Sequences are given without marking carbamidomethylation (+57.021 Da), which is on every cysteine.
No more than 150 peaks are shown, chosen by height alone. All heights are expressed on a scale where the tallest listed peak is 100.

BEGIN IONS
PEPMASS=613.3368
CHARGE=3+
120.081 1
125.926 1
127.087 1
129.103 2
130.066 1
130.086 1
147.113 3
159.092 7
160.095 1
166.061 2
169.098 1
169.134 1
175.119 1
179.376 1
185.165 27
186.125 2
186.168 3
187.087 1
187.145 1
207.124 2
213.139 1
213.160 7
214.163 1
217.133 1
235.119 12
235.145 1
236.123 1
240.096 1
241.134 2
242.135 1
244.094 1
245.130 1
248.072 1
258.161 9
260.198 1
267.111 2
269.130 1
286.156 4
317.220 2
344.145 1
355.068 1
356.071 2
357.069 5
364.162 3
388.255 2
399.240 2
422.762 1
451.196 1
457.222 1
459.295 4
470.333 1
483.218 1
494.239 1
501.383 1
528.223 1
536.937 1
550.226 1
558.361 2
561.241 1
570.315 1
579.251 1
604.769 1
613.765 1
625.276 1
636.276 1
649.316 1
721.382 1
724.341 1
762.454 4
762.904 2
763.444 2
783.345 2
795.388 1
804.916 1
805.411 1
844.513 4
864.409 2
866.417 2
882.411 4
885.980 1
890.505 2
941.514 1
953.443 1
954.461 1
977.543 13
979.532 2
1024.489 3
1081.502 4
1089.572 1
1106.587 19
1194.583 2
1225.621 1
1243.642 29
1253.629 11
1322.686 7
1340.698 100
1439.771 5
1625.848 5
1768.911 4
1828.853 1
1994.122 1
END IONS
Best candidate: LVWVPHESQGFVAAGIK (0.99)
Elemental formula: C87H132N22O22 | Monoisotopic mass: 1836.9887 Da | Precursor error: -0.0 ppm | Intensity explained: 78% | Cleavages seen: 14 of 16 | Measured neutral mass: 1836.989 Da | Order taken from the database: L1-V2, G10-F11
Explained peaks:
120.08 → imm. F
129.10 → y1-H2O
130.09 → y1-NH3
147.11 → y1
159.09 → imm. W
160.10 → imm. W 13C
185.17 → a2
186.17 → a2 13C
207.12 → internal PH-CO
213.16 → b2
214.16 → b2 13C
235.12 → internal PH
236.12 → internal PH 13C
258.16 → internal VW-CO
260.20 → y2
267.11 → internal HE
286.16 → internal VW
317.22 → y3
364.16 → internal PHE
388.26 → y4
399.24 → b3
451.20 → internal PHES
459.30 → y5
558.36 → y6
579.25 → internal PHESQ
636.28 → internal PHESQG
762.45 → y8
804.92 → y15-NH3++
805.41 → y15-NH3++ 13C
890.51 → y9
977.54 → y10
1106.59 → y11
1243.64 → y12
1322.69 → y13-H2O
1340.70 → y13
1439.77 → y14
1625.85 → y15

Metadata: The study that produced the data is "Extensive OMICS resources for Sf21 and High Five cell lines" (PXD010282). The study's record names Spodoptera frugiperda and Trichoplusia ni. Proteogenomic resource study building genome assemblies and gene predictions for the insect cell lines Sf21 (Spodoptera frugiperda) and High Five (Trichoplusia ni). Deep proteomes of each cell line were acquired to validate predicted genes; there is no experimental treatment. Protease: trypsin. Peaks come from MaxQuant's processed lists, in which most multiply charged fragments are given as 1+.